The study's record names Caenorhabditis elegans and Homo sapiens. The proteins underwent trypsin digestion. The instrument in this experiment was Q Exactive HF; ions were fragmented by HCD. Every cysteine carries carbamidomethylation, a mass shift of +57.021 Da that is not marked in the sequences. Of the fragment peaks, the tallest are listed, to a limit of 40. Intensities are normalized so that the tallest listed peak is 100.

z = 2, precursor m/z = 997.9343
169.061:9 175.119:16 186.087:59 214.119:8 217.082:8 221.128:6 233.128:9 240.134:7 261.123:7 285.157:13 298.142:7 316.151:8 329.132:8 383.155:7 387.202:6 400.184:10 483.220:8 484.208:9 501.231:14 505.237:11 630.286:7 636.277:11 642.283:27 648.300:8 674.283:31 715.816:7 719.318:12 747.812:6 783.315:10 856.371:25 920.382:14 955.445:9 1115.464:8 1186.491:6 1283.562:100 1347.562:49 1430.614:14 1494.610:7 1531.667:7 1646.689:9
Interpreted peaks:
169.061 b(2)-17
175.119 y(1)
186.087 b(2)
214.119 NV internal
217.082 DT internal
285.157 b(3)
298.142 VDT-18 internal
316.151 VDT internal
383.155 b(4)-17
400.184 b(4)
483.220 b(5)-18
484.208 b(5)-17
501.231 b(5)
505.237 y(4)
630.286 b(6)-18
636.277 y(5)
642.283 y(11)-64^2+
648.300 b(6)
674.283 y(11)^2+
715.816 y(12)-64^2+
719.318 y(6)-64
747.812 y(12)^2+
783.315 y(6)
856.371 y(7)-64
920.382 y(7)
955.445 y(8)-64
1283.562 y(11)-64
1347.562 y(11)
Best match: ANVDTFPACVHM(ox)MSNER
Chance of being right: 95%
Also possible: ANVDTFPACVHMM(ox)SNER, probability 5%
These differ only in where the modification sits.
Precursor mass error: +4.8 ppm
Explained intensity: 84%
Protein: Large ribosomal subunit protein uL16 (rpl-10L, Q09533)
Organism: Caenorhabditis elegans
Residues whose order the peaks leave open: A1-N2, P7-V10, S14-E16